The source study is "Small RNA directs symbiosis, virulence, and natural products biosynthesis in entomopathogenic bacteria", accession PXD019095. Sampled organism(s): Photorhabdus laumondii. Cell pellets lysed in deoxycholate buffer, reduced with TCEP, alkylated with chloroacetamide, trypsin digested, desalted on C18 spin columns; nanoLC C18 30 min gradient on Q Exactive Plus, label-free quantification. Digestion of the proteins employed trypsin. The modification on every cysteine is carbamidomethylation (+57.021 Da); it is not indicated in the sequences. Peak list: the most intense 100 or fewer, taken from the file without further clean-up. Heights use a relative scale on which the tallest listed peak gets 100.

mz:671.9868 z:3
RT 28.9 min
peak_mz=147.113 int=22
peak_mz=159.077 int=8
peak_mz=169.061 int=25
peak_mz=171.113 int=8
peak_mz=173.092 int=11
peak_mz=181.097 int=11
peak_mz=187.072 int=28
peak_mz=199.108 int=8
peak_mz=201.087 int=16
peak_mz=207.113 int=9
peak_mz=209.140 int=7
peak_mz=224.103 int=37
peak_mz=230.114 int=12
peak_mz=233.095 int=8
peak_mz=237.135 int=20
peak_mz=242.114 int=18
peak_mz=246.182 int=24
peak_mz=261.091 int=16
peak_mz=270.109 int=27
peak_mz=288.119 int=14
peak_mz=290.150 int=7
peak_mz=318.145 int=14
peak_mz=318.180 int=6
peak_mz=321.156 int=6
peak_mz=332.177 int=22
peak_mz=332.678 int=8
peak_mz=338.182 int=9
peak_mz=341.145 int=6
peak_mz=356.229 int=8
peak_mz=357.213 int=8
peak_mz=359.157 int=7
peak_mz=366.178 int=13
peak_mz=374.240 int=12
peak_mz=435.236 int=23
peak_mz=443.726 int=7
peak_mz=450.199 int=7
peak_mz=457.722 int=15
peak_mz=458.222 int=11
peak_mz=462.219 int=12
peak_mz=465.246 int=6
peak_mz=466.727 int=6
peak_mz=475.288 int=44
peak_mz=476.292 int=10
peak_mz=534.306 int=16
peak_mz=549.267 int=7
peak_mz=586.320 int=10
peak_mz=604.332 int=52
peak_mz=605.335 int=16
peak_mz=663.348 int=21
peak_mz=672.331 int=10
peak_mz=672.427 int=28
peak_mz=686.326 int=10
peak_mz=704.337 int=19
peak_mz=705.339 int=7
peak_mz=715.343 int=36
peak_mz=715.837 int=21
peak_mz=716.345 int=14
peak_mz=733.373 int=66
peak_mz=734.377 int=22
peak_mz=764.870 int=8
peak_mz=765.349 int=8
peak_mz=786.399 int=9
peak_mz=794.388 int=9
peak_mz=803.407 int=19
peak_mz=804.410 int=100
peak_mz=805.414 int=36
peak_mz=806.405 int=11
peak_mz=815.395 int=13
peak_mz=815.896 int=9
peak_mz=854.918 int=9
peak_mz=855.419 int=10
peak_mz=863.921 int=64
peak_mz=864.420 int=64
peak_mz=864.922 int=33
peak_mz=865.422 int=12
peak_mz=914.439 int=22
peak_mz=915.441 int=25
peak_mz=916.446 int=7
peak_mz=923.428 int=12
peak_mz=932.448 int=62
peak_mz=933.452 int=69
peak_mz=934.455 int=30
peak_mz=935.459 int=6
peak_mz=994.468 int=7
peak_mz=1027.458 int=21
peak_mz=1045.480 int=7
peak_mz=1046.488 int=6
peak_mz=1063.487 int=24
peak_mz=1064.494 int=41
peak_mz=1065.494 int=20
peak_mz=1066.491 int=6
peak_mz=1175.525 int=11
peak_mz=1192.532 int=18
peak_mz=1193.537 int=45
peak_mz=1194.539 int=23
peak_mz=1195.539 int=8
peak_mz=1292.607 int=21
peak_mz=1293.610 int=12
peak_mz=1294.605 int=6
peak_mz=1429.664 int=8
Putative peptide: EGTPTVHVEMEAEETQVK, 99%
Monoisotopic mass: 2012.9361 Da; Matched intensity: 84%; Backbone bonds with an ion: 16 of 17; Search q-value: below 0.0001; Protein match: Branched-chain alpha-keto acid dehydrogenase (GPY51_15780, A0A6L9JUI7); Organism: Photorhabdus laumondii; Measured neutral mass: 2012.939 Da; Order not fixed by the main ion series: E1-G2
Assignments:
* 804.410 = y7
* 933.452 = y8
* 733.373 = y6
* 864.420 = y15²⁺ 13C
* 863.921 = y15²⁺
* 932.448 = b9-H2O
* 604.332 = y5
* 1193.537 = y10
* 475.288 = y4
* 1064.494 = y9
* 715.343 = y12²⁺
* 805.414 = y7 13C
* 864.922 = y15²⁺ 13C2
* 934.455 = y8 13C
* 187.072 = b2
* 270.109 = b3-H2O
* 915.441 = y8-H2O
* 169.061 = b2-H2O
* 1063.487 = b10-H2O
* 246.182 = y2
* 435.236 = int PTVH
* 1194.539 = y10 13C
* 147.113 = y1
* 914.439 = y16²⁺
* 734.377 = y6 13C
* 715.837 = y12²⁺ 13C
* 663.348 = int PTVHVE
* 1292.607 = y11
* 1065.494 = y9 13C
* 237.135 = int VH
* 803.407 = b8-H2O
* 704.337 = b7-H2O
* 1192.532 = b11-H2O
* 605.335 = y5 13C
* 534.306 = int PTVHV
* 201.087 = int EA
* 261.091 = int EM
* 716.345 = y12²⁺ 13C2
* 288.119 = b3
* 815.395 = y14²⁺
* 366.178 = int HVE
* 865.422 = y15²⁺ 13C3
* 1293.610 = y11 13C
* 374.240 = y3
* 230.114 = int TQ
* 173.092 = int EA-CO
* 181.097 = int TP-H2O
* 1175.525 = y10-H2O
* 806.405 = y7 13C2
* 458.222 = int ETQV
* 855.419 = y15-H2O²⁺ 13C
* 476.292 = y4 13C
* 586.320 = y5-H2O
* 815.896 = y14²⁺ 13C
* 786.399 = y7-H2O
* 338.182 = int TVH
* 854.918 = y15-H2O²⁺
* 159.077 = a2
* 199.108 = int TP
* 1195.539 = y10 13C2
* 357.213 = y3-NH3
* 764.870 = y13²⁺
* 233.095 = int EM-CO
* 171.113 = int TP-CO
* 356.229 = y3-H2O
* 1429.664 = y12
* 209.140 = int VH-CO
* 359.157 = int ETQ
* 916.446 = y8-H2O 13C
* 705.339 = b7-H2O 13C
* 935.459 = y8 13C2
* 466.727 = b9-H2O²⁺
* 1066.491 = y9 13C2
* 341.145 = int ETQ-H2O
* 1294.605 = y11 13C2
* 465.246 = int VHVE